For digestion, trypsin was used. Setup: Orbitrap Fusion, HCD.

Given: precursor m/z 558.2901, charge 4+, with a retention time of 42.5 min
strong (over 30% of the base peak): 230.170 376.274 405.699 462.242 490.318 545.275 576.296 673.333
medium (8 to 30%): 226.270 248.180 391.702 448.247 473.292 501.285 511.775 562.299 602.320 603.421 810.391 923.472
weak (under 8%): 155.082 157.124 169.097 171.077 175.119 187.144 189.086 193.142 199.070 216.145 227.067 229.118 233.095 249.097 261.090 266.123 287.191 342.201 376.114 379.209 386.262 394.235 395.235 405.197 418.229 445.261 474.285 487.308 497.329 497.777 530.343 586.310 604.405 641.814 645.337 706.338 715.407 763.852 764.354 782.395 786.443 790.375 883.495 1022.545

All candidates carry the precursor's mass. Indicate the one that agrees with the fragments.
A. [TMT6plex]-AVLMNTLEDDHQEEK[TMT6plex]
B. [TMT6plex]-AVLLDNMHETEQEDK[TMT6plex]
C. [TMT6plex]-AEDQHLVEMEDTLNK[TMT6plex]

C, namely [TMT6plex]-AEDQHLVEMEDTLNK[TMT6plex].

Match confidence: 0.99
Peak identities: 405.699 b5++, 490.318 y2+, 462.242 b6++, 673.333 b4+, 576.296 b8++, 376.274 y1+, 230.170 intact tag, 545.275 b3+, 511.775 b7++, 810.391 b5+, 473.292 y2-NH3+, 923.472 b6+, 764.354 b11++ M+1, 641.814 b9++, 763.852 b11++, 229.118 internal-VE, 782.395 a5+, 706.338 b10++, 261.090 internal-EM, 645.337 y9-H2O++, 342.201 internal-LVE, 233.095 internal-EM-CO, 1022.545 b7+, 376.114 internal-MED, 266.123 internal-QH, 379.209 internal-QHL